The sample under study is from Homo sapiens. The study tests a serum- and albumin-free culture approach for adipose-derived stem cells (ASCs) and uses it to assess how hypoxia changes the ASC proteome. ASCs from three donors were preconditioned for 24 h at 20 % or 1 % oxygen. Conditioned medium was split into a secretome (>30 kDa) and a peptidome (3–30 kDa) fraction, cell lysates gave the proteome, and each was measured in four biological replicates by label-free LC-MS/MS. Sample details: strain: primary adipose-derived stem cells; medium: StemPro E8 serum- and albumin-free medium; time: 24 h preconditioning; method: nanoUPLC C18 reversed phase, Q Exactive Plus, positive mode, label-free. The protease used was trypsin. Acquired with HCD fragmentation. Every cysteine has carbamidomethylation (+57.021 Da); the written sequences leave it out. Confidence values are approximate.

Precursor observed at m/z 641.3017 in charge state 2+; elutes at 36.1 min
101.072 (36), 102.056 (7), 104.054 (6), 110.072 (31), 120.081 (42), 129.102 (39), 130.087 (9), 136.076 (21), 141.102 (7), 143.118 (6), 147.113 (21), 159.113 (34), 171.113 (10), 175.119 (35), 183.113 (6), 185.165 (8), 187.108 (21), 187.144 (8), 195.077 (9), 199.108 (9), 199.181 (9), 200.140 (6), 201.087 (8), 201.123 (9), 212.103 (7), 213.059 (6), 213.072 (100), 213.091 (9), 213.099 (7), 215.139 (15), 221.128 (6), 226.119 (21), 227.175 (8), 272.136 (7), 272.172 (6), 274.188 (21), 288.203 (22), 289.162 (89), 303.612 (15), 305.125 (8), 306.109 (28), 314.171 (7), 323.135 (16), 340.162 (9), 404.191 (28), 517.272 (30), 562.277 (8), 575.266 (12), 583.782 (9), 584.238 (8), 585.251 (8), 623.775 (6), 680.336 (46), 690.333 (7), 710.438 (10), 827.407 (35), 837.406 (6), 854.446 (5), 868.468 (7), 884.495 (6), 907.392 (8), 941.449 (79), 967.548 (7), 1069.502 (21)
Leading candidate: NPQNFYLDNR as its M+1 isotope (good, 90%)
Modified residues: none | Share of listed intensity explained: 48% | Precursor neutral mass: 1280.589 Da (M+1 peak) | Order not fixed by the main ion series: none
Identified fragments:
101.072  Q immonium
120.081  F immonium
136.076  Y immonium
175.119  y1
195.077  b2-NH3
212.103  b2
226.119  int(PQ)
272.136  y2-NH3
289.162  y2
323.135  b3-NH3
340.162  b3
404.191  y3
517.272  y4
575.266  y9-NH3^2
583.782  y9^2
680.336  y5
827.407  y6
941.449  y7
1069.502  y8